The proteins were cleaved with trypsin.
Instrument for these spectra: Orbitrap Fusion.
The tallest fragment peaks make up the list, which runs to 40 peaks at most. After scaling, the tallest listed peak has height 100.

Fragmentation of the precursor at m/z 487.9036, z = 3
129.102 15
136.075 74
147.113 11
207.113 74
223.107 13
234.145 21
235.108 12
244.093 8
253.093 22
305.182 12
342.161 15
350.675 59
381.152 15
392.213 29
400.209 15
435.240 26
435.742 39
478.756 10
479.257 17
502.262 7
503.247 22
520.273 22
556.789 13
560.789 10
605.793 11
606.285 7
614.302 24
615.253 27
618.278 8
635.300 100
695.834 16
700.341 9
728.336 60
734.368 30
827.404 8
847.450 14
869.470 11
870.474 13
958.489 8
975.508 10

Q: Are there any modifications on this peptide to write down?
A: No, nothing to report.

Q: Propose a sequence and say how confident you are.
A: AYDHQLVDQSASK [99%]

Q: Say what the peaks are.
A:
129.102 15 y1-18
136.075 74 immonium Y
147.113 11 y1
207.113 74 a2
223.107 13 ?
234.145 21 y2
235.108 12 b2
244.093 8 internal-DQ
253.093 22 internal-DH
305.182 12 y3
342.161 15 ?
350.675 59 ?
381.152 15 internal-DHQ
392.213 29 y4
400.209 15 ?
435.240 26 ?
435.742 39 ?
478.756 10 ?
479.257 17 y9-18^2
502.262 7 y5-18
503.247 22 y5-17
520.273 22 y5
556.789 13 y10^2
560.789 10 ?
605.793 11 y11-17^2
606.285 7 ?
614.302 24 y11^2
615.253 27 b5
618.278 8 y6-17
635.300 100 y6
695.834 16 y12^2
700.341 9 a6
728.336 60 b6
734.368 30 y7
827.404 8 b7
847.450 14 y8
869.470 11 ?
870.474 13 ?
958.489 8 y9-17
975.508 10 y9

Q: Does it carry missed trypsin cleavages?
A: Count: 0.

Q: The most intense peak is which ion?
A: The peak at m/z 635.300 is y6: the last 6 residues (DQSASK), charge 1+.

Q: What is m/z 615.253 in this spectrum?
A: The peak at m/z 615.253 belongs to b5, i.e. the first 5 residues (AYDHQ), charge 1+.